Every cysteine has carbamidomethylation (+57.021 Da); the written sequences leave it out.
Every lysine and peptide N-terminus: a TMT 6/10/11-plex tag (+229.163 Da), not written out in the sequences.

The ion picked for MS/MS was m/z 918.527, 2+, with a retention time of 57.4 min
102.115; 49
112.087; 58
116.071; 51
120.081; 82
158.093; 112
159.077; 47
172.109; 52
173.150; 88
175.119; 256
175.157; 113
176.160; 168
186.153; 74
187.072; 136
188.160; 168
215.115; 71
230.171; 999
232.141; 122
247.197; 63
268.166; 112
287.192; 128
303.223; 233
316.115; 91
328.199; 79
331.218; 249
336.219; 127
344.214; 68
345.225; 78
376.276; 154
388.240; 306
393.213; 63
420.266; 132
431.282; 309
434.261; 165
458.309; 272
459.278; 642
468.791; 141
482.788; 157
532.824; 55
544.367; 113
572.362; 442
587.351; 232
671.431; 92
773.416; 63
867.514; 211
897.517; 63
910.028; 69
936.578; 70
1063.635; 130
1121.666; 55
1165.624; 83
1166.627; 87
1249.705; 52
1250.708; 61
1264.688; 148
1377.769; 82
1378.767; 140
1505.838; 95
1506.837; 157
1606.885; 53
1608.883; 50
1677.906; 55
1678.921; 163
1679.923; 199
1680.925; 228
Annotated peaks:
y1+ +R	175.119
y2+ +G	232.141
y3+ +L	345.225
y4+ +L	458.309
y5+ +E	587.351
y7+ +GE	773.416
y11+	1165.624
y12+ +V	1264.688
y13+ +I	1377.769
y15+ +GA	1505.838
b1+ +T	331.218
b2+ +G	388.240
b3+ +A	459.278
b4+ +I	572.362
b5+ +V	671.431
b7+ +D(-18.01)V	867.514
b9+ +PV	1063.635
b11+ +GE	1249.705
y1-NH3+	158.093
y2-NH3+	215.115
y3-NH3+	328.199
a1+	303.223
a3+	431.282
a4+	544.367
int GE-CO	159.077
int GE	187.072
int GEE	316.115
int VD(-18.01)VP	393.213
immonium R-NH3	112.087
cleaved tag	230.171
y11+ M+1	1166.627
b11+ M+1	1250.708
y15+ M+1	1506.837
Ranking:
1. TGAIVD(-18.01)VPVGEELLGR	probable, 90%
Intensity explained: 65% | Protein: ATP synthase F(1) complex subunit alpha, mitochondrial (Atp5f1a, Q03265) | Order not shown by the fragments: D6-V7, P8-V9, G10-E11

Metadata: The sample is from Mus musculus. Sample conditions: strain: C57BL/6 background; material: tibialis anterior muscle; health: mixed: healthy and Duchenne muscular dystrophy models; time: 16 weeks of age; multiplexed genotypes: wild type, mdx, mdx52 (3 mice each); fraction: IEF fraction 54. Proteins were subjected to digestion with trypsin. Peptides were fragmented with HCD and the spectra were recorded on Q Exactive.